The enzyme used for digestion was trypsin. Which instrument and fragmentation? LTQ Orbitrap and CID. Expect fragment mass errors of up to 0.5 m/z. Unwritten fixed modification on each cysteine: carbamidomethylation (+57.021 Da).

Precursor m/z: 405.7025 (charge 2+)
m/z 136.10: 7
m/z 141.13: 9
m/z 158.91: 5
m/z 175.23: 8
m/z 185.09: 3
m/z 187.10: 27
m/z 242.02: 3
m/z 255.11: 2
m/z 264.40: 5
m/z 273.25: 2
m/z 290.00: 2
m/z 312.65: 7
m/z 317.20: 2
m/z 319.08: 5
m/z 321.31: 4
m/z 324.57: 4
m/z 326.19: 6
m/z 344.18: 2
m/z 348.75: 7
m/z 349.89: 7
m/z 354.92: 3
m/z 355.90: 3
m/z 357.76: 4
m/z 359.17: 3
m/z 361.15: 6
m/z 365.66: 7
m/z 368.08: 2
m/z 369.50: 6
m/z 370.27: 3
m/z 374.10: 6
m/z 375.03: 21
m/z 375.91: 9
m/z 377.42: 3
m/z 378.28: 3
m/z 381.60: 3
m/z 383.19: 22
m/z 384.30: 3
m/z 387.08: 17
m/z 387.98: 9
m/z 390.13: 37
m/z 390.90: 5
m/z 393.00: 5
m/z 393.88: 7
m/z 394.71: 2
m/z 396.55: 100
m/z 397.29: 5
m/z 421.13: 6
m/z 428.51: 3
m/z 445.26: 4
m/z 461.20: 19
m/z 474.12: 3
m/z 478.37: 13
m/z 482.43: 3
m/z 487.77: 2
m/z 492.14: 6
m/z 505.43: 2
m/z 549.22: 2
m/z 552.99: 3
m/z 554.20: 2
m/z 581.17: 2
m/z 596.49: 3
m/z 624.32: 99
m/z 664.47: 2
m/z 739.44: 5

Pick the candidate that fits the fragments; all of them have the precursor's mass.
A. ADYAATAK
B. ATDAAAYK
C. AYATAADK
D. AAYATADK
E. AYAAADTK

The answer is A.

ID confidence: high
Explained peaks: y(3) 319.08, y(4) 390.13, y(5) 461.20, y(6) 624.32, b(2) 187.10, b(4) 421.13, b(5) 492.14, b(5)-H2O 474.12, precursor-H2O++ 396.55, Y immonium 136.10